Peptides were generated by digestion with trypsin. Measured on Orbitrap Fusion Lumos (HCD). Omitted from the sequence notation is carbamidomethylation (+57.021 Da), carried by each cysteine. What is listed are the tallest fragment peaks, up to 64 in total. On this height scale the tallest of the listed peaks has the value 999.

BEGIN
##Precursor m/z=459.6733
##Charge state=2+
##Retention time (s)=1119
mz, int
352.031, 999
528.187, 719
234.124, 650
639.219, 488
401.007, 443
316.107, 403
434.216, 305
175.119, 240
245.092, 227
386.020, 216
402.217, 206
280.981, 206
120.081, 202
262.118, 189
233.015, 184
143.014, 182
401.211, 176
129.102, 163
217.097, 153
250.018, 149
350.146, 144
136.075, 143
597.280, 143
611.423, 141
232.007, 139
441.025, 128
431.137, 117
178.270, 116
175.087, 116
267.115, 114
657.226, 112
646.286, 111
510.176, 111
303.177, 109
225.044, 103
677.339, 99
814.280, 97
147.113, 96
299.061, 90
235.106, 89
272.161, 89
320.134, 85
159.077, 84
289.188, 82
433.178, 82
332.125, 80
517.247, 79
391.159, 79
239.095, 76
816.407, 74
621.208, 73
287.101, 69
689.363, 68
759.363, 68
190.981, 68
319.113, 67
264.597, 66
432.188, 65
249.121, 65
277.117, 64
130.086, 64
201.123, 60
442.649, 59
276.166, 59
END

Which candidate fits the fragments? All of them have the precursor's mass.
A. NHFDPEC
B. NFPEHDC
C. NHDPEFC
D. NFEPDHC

Answer D: NFEPDHC.

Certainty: very likely, 90%
Matched peaks: 120.081 imm. F, 234.124 a2, 245.092 b2-NH3, 262.118 b2, 264.597 y4++, 316.107 y2, 350.146 internal-PDH, 391.159 b3, 431.137 y3, 510.176 y4-H2O, 528.187 y4, 639.219 y5-H2O, 657.226 y5